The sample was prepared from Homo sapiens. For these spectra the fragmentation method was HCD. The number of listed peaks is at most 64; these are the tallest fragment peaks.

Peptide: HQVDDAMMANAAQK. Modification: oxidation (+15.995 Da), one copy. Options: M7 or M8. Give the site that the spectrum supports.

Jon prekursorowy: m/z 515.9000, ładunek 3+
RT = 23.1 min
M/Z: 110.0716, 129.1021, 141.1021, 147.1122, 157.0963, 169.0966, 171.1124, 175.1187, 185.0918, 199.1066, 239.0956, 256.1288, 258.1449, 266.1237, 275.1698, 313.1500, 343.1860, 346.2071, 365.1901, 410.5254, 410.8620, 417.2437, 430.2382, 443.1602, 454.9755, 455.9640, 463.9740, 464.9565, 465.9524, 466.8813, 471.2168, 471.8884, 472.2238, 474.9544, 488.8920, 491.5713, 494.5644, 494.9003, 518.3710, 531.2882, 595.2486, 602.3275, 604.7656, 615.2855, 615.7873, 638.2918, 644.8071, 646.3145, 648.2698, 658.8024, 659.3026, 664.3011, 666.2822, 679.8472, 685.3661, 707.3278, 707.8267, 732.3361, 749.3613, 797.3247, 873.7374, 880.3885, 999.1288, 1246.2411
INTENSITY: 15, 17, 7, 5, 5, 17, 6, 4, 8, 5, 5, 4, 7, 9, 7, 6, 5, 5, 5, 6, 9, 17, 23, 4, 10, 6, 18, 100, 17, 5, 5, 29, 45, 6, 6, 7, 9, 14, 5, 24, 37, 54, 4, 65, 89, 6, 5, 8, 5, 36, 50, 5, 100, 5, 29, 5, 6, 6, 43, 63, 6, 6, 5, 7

The site is M8, and the peptide is written HQVDDAMM(ox)ANAAQK. The evidence from y7 at 749.3613 and b7 at 797.3247 fits M8 and not M7.

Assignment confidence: 0.99
Ions assigned:
110.0716 → imm(H)
129.1021 → y1-H2O
147.1122 → y1
258.1449 → y2-NH3
266.1237 → b2
275.1698 → y2
346.2071 → y3
365.1901 → b3
417.2437 → y4
494.5644 → parent-CH4SO+++
494.9003 → parent-CH4SO+++ isotope
531.2882 → y5
595.2486 → b5
602.3275 → y6
648.2698 → b6-H2O
666.2822 → b6
732.3361 → y7-NH3
749.3613 → y7
797.3247 → b7
880.3885 → y8